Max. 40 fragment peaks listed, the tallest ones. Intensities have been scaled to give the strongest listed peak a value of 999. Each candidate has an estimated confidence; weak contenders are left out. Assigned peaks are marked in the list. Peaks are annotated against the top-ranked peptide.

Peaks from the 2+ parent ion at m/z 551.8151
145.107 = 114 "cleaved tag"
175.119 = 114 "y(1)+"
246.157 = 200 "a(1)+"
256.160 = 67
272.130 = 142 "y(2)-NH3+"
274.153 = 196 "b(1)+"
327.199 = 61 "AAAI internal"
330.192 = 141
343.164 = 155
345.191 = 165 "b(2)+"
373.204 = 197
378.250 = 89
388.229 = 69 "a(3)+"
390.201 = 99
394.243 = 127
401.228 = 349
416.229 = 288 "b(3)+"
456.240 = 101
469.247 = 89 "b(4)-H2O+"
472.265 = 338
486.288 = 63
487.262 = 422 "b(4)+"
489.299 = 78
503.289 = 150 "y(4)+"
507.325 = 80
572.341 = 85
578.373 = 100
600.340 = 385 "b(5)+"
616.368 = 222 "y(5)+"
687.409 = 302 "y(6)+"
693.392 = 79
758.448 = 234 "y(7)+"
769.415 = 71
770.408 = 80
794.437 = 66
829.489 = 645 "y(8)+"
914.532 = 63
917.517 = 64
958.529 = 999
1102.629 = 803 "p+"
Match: (+144.10)-EAAAIITNR - 99%
Modifications: an iTRAQ 4-plex tag on the N-terminus
Monoisotopic mass: 1101.6264 Da
Share of listed intensity explained: 57%
Source protein: Phosphoenolpyruvate synthase (DN052_00360, A0A2W1KGQ2)
Residues: 411-419
Species: Acidithiobacillus ferrooxidans
Measured neutral mass: 1101.616 Da
Stretches of unproven order: I6-N8

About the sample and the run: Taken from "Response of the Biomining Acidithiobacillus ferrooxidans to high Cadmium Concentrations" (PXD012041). The biological material was derived from Acidithiobacillus ferrooxidans ATCC 53993. Recorded for this sample: strain: ATCC 53993; material: cells; itraq mix: control (114), adapted to 100 mM CdSO4 (115), 60 min shock in 75 mM CdSO4 (116). Cleavage enzyme: trypsin. Recorded on TripleTOF 5600.